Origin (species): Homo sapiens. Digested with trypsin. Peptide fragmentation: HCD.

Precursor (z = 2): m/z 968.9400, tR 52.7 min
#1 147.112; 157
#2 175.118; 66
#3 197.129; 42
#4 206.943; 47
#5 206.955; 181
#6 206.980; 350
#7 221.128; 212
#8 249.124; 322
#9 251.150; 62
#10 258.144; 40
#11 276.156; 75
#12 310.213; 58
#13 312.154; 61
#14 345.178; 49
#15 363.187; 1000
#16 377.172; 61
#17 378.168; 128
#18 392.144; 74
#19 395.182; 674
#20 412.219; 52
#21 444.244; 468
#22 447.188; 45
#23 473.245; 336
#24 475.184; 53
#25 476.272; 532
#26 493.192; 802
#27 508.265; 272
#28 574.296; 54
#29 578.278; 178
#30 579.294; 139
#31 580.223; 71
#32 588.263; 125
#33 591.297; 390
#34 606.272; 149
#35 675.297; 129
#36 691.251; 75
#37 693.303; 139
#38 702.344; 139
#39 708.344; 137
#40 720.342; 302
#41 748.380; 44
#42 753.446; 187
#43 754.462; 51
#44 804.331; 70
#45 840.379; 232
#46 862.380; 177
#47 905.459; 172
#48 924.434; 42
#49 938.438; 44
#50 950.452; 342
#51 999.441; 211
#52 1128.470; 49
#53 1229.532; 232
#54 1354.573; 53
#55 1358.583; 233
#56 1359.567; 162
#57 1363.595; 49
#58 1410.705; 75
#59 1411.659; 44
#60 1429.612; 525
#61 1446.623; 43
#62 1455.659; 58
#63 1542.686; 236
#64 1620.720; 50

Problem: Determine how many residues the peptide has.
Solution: 17 amino acid residues.

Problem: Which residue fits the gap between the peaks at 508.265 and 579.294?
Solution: The spacing comes out at 71.029. That corresponds to alanine (A), residue mass 71.037.

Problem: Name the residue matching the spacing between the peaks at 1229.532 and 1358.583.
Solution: With a residue mass of 129.043, glutamate (E) matches the gap of 129.051.

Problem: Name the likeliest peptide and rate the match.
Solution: AWHLAETEHC[+57.0215]GATPSNR
Confidence in the match: confident

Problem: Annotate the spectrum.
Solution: 175.118 is y1, 377.172 is b3-H2O, 395.182 is b3, 473.245 is y4, 508.265 is b4, 574.296 is y5, 579.294 is b5, 606.272 is y11-H2O++, 702.344 is y7, 708.344 is b6, 840.379 is y15++, 862.380 is y8, 938.438 is b8, 999.441 is y9, 1128.470 is y10, 1229.532 is y11, 1358.583 is y12, 1363.595 is b12, 1429.612 is y13, 1446.623 is b13-H2O, 1542.686 is y14

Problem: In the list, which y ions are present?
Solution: y1, y4, y5, y7, y8, y9, y10, y11, y12, y13, y14 and y15.

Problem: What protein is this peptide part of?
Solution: Tumor necrosis factor receptor superfamily member 3 (LTBR, P36941), residues 409 to 425.

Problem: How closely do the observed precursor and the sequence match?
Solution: By calculation the m/z is 968.9396, which means an error of +0.4 ppm.

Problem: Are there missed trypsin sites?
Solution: Missed cleavages: none.